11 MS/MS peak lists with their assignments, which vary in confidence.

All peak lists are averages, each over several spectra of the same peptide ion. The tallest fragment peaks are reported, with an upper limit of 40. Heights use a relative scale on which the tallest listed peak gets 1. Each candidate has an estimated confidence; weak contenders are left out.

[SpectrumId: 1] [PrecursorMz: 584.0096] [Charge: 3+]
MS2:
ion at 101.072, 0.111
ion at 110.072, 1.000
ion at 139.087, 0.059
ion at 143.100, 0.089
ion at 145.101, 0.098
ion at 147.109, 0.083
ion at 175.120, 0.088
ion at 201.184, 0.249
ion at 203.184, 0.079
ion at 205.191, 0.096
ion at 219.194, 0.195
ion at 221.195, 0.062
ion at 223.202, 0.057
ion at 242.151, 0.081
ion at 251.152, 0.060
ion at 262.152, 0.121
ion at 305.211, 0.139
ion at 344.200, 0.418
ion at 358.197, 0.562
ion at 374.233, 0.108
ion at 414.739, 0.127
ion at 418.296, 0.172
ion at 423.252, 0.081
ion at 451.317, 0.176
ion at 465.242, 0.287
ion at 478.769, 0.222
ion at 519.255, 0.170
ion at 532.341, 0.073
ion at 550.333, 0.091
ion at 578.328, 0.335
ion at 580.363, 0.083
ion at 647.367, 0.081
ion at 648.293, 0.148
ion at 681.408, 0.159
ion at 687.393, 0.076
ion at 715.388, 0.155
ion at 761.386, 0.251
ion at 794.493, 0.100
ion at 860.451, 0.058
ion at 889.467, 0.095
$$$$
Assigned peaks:
110.072 → Imm-H
358.197 → b(3)++
578.328 → b(2)
465.242 → b(1)
478.769 → b(5)++
451.317 → y(1)
681.408 → y(3)
715.388 → b(3)
305.211 → tag ion
414.739 → b(4)++
101.072 → Imm-Q
794.493 → y(4)
550.333 → a(2)
580.363 → y(2)
242.151 → internal LQ
687.393 → a(3)
251.152 → internal LH
Shortlist: {"[iTRAQ8plex]-C[Carbamidomethyl]LHLQLTEK[iTRAQ8plex]": "firm, 99%"}
Calculated mass: 1749.0068 Da; Order not fixed by the main ion series: none

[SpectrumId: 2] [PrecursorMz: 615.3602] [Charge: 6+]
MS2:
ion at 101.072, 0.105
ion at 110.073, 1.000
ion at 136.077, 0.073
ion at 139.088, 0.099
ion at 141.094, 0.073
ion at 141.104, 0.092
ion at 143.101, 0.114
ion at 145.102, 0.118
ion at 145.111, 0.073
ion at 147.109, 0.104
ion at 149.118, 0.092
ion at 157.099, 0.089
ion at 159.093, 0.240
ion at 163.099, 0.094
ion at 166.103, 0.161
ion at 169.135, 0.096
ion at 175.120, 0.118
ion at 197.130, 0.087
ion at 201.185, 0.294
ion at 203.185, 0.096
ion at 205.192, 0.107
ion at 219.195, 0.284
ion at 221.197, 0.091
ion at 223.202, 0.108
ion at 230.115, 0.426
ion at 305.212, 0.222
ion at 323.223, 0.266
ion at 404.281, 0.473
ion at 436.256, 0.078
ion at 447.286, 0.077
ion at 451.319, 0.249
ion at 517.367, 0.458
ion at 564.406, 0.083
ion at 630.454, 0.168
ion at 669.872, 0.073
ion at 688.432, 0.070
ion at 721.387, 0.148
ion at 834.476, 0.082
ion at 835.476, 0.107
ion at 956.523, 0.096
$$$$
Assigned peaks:
110.073 → Imm-H
517.367 → y(7)++
451.319 → y(1)
305.212 → tag ion
101.072 → Imm-Q
669.872 → b(10)++
136.077 → Imm-Y
Shortlist: {"[iTRAQ8plex]-ISQVPTHDVGPYQN[Deamidated]VPSK[iTRAQ8plex]PVVILSAK[iTRAQ8plex]": "tentative, 60%"}

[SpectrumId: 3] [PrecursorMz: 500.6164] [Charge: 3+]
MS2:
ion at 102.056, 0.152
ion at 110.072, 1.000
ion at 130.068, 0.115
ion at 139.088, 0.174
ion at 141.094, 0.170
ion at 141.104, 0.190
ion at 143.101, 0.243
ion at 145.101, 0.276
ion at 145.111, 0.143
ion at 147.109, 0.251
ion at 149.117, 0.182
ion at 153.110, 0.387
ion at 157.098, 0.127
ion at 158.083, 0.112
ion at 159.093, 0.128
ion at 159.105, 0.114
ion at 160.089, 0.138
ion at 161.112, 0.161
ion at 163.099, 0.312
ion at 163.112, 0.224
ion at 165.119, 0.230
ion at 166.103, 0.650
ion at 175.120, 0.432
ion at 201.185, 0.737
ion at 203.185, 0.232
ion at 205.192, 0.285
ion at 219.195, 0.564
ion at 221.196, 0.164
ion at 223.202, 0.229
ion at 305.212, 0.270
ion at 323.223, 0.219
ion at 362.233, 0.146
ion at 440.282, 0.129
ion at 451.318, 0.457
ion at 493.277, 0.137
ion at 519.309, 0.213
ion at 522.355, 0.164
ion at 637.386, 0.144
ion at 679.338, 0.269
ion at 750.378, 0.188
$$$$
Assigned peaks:
451.318 → y(1)
305.212 → tag ion
679.338 → b(4)
750.378 → b(5)
522.355 → y(2)
102.056 → Imm-E
362.233 → b(1)
637.386 → y(3)
493.277 → b(2)
Shortlist: {"[iTRAQ8plex]-GMEGAIN[Deamidated]AK[iTRAQ8plex]": "good, 90%"}
Calculated mass: 1498.8275 Da; Order not fixed by the main ion series: E3-G4

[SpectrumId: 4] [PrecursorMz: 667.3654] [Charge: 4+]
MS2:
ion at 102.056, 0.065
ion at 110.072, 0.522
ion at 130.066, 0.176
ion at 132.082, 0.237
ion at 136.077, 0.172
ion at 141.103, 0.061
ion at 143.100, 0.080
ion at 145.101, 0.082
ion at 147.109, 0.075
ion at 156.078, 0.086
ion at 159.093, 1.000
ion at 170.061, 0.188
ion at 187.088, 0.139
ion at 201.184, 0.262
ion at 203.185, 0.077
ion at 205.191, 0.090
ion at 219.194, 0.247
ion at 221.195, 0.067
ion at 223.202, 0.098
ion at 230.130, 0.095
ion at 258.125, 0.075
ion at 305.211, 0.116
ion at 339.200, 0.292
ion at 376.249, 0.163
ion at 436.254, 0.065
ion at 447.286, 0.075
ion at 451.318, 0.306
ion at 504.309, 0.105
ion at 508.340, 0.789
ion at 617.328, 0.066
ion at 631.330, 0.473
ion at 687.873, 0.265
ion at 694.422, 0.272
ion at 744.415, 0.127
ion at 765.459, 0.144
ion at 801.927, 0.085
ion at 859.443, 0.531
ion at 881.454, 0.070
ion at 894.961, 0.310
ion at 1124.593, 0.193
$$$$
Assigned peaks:
159.093 → Imm-W
508.340 → y(2)
859.443 → b(13)++
110.072 → Imm-H
631.330 → b(9)++
894.961 → b(14)++
451.318 → y(1)
339.200 → y(3)-NH3++
694.422 → y(3)
687.873 → b(10)++
1124.593 → b(8)
136.077 → Imm-Y
376.249 → b(1)
765.459 → y(4)
744.415 → b(11)++
305.211 → tag ion
504.309 → b(3)
230.130 → internal AW-CO
801.927 → b(12)++
447.286 → b(2)
258.125 → internal AW
102.056 → Imm-E
Shortlist: {"[iTRAQ8plex]-AAGLSQYEHLIDDAIAWGK[iTRAQ8plex]": "firm, 99%"}
Calculated mass: 2665.4325 Da; Order not fixed by the main ion series: L4-E8

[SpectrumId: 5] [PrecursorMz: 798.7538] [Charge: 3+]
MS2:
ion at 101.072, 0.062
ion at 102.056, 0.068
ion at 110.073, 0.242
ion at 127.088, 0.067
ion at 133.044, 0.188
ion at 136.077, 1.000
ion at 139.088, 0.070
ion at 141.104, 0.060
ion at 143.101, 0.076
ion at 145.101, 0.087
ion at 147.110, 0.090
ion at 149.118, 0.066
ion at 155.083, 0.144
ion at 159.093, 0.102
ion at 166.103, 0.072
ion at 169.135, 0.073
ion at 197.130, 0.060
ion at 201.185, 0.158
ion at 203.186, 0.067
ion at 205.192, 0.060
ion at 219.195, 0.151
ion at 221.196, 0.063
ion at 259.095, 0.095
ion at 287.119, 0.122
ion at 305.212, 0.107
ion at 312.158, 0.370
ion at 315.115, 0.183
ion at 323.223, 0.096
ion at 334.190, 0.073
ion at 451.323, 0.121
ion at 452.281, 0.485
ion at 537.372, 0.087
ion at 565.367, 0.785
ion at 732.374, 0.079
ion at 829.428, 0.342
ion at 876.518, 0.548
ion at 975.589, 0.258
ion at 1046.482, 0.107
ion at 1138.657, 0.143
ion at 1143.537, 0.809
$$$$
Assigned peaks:
136.077 → Imm-Y
1143.537 → y(10)
565.367 → b(2)
876.518 → b(5)
452.281 → b(1)
312.158 → internal PVD
829.428 → y(7)
975.589 → b(6)
133.044 → Imm-C(cam)
315.115 → internal PGC[Carbamidomethyl]
155.083 → internal PG
1138.657 → b(7)
305.212 → tag ion
1046.482 → y(9)
537.372 → a(2)
732.374 → y(6)
169.135 → internal PV-CO
102.056 → Imm-E
127.088 → internal PG-CO
197.130 → internal PV
Shortlist: {"[iTRAQ8plex]-FIPVDVYIPGC[Carbamidomethyl]PPRPEAY": "firm, 99%"}
Calculated mass: 2393.2396 Da; Order not fixed by the main ion series: P3-D5, G10-C11, P13-Y18

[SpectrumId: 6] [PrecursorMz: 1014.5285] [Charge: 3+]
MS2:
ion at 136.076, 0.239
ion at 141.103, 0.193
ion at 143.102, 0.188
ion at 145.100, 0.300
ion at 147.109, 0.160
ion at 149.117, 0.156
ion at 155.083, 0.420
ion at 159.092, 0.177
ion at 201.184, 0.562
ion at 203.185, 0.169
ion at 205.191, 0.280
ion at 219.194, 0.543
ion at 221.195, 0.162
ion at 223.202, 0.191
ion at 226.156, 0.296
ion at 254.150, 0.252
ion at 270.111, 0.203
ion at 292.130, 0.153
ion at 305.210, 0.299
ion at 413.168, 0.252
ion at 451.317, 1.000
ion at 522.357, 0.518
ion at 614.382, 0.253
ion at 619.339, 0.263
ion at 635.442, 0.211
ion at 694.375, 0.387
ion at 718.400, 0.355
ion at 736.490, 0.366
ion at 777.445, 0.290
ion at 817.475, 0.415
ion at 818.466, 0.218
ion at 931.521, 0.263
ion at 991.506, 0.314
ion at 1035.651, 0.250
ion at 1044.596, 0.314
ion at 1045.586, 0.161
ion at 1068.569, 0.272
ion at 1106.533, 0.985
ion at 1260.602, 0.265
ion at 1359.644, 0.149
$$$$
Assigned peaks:
451.317 → y(1)
522.357 → y(2)
817.475 → b(5)
736.490 → y(4)
718.400 → b(4)
1044.596 → b(7)
305.210 → tag ion
931.521 → b(6)
619.339 → b(3)
1035.651 → y(6)
818.466 → b(5) M+1
635.442 → y(3)
159.092 → Imm-W
1045.586 → b(7) M+1
Shortlist: {"[iTRAQ8plex]-GEQVVNIGSQDMN[Deamidated]DDVWLTLAK[iTRAQ8plex]": "good, 85%"}
Calculated mass: 3040.5637 Da; Order not fixed by the main ion series: G1-Q3, G8-V16, W17-L18

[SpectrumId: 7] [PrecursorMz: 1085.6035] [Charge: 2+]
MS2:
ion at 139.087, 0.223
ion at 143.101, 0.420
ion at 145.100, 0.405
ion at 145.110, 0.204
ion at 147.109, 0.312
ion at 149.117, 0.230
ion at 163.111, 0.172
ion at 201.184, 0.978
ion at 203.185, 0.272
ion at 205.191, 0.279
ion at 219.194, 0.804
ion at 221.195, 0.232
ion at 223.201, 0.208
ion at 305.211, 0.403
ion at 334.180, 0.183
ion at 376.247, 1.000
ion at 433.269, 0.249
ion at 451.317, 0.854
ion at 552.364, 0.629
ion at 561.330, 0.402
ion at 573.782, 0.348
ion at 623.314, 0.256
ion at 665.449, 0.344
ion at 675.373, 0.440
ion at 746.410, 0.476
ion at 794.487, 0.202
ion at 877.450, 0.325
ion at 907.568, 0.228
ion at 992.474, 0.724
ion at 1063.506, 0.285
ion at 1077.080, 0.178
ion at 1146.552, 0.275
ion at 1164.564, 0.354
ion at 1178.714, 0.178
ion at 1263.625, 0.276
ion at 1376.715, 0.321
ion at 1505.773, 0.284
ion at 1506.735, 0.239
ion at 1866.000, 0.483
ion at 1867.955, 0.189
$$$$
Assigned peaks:
376.247 → b(1)
451.317 → y(1)
992.474 → b(7)
552.364 → y(2)
746.410 → b(5)
675.373 → b(4)
305.211 → tag ion
561.330 → b(3)
1164.564 → b(9)
665.449 → y(3)
877.450 → b(6)
1376.715 → b(11)
1063.506 → b(8)
1505.773 → b(12)
1263.625 → b(10)
1146.552 → b(9)-H2O
433.269 → b(2)
907.568 → y(5)
794.487 → y(4)
1077.080 → precursor-NH3++
1178.714 → y(8)
Shortlist: {"[iTRAQ8plex]-AGQNAMDATVLEITK[iTRAQ8plex]": "firm, 99%"}
Calculated mass: 2169.1925 Da; Order not fixed by the main ion series: none

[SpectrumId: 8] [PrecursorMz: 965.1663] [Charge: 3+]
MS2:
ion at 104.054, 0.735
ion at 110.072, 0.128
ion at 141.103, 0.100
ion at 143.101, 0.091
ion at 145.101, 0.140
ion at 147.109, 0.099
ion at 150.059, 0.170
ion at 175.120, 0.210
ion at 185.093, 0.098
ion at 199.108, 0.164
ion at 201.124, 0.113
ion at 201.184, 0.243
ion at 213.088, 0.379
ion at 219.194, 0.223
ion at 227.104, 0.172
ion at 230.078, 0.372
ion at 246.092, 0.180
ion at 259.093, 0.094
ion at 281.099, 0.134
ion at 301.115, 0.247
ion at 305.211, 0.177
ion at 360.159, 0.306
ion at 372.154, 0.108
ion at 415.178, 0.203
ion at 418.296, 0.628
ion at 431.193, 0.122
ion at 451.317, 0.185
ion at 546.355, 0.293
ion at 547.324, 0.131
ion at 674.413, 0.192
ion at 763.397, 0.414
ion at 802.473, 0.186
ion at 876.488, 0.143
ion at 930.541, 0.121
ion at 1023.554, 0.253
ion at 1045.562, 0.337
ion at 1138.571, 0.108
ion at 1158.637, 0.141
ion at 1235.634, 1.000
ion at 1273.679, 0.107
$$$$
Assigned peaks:
1235.634 → y(11)
418.296 → b(1)
763.397 → y(7)
213.088 → internal PD
230.078 → internal DN
1045.562 → b(6)
360.159 → internal PDF
546.355 → b(2)
1023.554 → y(9)
175.120 → y(1)
674.413 → b(3)
802.473 → b(4)
305.211 → tag ion
876.488 → y(8)
1158.637 → b(7)
547.324 → y(5)
930.541 → b(5)
201.124 → internal IS
372.154 → internal QQD
1138.571 → y(10)
1273.679 → b(8)
185.093 → internal PD-CO
Shortlist: {"[iTRAQ8plex]-IQQQQDIDNGTLPDFISETASIR": "firm, 99%"}
Calculated mass: 2892.4772 Da; Order not fixed by the main ion series: N9-L12, S17-E18, T19-I22

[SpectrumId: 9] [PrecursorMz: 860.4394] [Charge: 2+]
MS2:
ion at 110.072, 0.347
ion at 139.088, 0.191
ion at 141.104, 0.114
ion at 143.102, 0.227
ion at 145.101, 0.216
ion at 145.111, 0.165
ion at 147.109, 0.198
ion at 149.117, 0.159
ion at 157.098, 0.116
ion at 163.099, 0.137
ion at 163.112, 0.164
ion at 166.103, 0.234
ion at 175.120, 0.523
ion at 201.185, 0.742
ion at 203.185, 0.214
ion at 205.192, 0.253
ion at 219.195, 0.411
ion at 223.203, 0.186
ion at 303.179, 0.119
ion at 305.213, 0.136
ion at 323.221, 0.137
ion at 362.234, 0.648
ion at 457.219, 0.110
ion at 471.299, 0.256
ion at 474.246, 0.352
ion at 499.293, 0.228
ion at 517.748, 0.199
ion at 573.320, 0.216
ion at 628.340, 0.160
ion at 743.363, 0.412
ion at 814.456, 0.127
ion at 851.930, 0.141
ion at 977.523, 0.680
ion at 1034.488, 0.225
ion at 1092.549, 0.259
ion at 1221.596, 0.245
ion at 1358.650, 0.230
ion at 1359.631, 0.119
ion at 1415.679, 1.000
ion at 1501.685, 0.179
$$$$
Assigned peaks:
977.523 → y(8)
362.234 → b(1)
175.120 → y(1)
743.363 → b(4)
474.246 → y(4)
110.072 → Imm-H
1092.549 → y(9)
471.299 → a(2)
1221.596 → y(10)
1358.650 → y(11)
499.293 → b(2)
1034.488 → b(6)
573.320 → y(5)
517.748 → b(6)++
628.340 → b(3)
851.930 → precursor-NH3++
305.213 → tag ion
814.456 → y(7)
303.179 → y(2)
1359.631 → y(11) M+1
157.098 → internal VG
457.219 → y(4)-NH3
Shortlist: {"[iTRAQ8plex]-GHEDYQIVGNQR": "firm, 99%"}
Calculated mass: 1718.8643 Da; Order not fixed by the main ion series: G9-N10

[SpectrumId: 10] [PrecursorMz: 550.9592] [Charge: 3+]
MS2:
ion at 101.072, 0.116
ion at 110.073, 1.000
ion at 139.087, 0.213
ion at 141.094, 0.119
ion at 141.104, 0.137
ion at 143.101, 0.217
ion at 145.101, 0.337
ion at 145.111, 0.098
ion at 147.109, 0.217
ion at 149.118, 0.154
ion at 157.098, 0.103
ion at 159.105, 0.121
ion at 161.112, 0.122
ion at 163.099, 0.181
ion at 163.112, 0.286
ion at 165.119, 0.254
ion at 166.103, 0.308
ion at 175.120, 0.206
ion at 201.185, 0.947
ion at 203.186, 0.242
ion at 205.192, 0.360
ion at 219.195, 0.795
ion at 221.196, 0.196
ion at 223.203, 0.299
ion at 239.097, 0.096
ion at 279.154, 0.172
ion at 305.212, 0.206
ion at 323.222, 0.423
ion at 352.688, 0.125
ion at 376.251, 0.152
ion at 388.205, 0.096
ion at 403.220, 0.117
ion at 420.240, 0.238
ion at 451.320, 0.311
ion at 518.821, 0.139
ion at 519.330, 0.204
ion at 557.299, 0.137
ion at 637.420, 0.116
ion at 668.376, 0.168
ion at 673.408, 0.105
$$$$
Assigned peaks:
110.073 → Imm-H
451.320 → y(1)
420.240 → b(1)
305.212 → tag ion
279.154 → b(2)++
668.376 → y(3)
557.299 → b(2)
352.688 → b(3)++
403.220 → y(4)++
388.205 → b(4)++
Shortlist: {"[iTRAQ8plex]-DHFAAHGC[Carbamidomethyl]K[iTRAQ8plex]": "firm, 99%"}
Calculated mass: 1649.8558 Da; Order not fixed by the main ion series: G7-C8

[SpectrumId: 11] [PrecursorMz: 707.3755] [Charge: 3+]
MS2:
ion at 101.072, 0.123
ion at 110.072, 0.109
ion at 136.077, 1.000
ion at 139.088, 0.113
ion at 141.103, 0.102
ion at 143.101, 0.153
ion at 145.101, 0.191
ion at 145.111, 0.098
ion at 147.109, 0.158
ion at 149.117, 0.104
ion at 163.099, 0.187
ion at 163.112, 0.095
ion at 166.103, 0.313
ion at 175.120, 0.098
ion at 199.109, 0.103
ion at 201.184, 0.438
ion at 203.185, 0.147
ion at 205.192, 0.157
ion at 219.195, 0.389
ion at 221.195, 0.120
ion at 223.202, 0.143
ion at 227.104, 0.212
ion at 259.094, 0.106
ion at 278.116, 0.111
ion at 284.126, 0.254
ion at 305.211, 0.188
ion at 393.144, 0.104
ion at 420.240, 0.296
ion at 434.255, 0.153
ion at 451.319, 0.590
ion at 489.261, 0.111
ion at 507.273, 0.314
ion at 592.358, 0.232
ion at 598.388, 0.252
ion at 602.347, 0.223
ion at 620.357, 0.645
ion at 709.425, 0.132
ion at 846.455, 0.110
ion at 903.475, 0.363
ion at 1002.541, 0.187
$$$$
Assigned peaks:
136.077 → Imm-Y
620.357 → b(3)
451.319 → y(1)
903.475 → b(6)
507.273 → b(2)
420.240 → b(1)
284.126 → internal PEG
598.388 → y(2)
592.358 → a(3)
602.347 → b(3)-H2O
227.104 → internal PE
305.211 → tag ion
1002.541 → b(7)
709.425 → y(3)-NH3
101.072 → Imm-Q
489.261 → b(2)-H2O
278.116 → internal YN
846.455 → b(5)
393.144 → internal YND
199.109 → internal PE-CO
Shortlist: {"[iTRAQ8plex]-DSLPEGVYNDQFK[iTRAQ8plex]": "firm, 99%"}
Calculated mass: 2119.1047 Da; Order not fixed by the main ion series: P4-E5, Y8-Q11

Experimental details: Sample source (organism): Escherichia coli. The data were collected using HCD fragmentation.